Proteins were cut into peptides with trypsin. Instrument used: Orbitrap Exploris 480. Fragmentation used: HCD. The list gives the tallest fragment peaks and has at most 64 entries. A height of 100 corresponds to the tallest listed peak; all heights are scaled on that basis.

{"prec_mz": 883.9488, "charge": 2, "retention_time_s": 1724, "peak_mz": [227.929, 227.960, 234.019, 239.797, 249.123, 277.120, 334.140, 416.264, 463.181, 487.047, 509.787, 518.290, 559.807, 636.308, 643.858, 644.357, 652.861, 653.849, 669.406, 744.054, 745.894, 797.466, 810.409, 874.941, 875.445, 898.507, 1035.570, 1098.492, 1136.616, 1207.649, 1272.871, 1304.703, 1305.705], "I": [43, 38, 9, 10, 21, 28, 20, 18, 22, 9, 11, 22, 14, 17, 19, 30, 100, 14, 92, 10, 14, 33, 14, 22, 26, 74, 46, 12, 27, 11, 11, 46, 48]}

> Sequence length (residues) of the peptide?
16 amino acid residues.

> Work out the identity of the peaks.
416.26 = y3 +QLR, 669.41 = y6 +PGV, 797.47 = y7 +Q, 898.51 = y8 +T, 1035.57 = y9 +H, 518.29 = y9++, 1136.62 = y10 +T, 1207.65 = y11 +A, 1304.70 = y12 +P, 652.86 = y12++, 745.89 = y14++ +GE, 810.41 = y15++ +E, 277.12 = b2 +FE, 334.14 = b3 +G, 463.18 = b4 +E, 1098.49 = b10, 559.81 = y10-H2O++, 643.86 = y12-H2O++, 249.12 = a2, 874.94 = precursor-H2O++, 875.45 = precursor-NH3++, 636.31 = int PATHTQ, 644.36 = y12-H2O++ isotope, 1305.71 = y12 isotope

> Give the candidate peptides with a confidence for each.
  FEGEPATHTQPGVQLR	0.99

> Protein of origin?
Septin (GW7_07402, G5BU71, Heterocephalus glaber), residues 115 to 130 (shared; other genes: 1).

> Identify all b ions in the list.
b2, b3, b4 and b10.

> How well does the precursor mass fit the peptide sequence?
The m/z calculates to 883.9446, so the error is +4.7 ppm.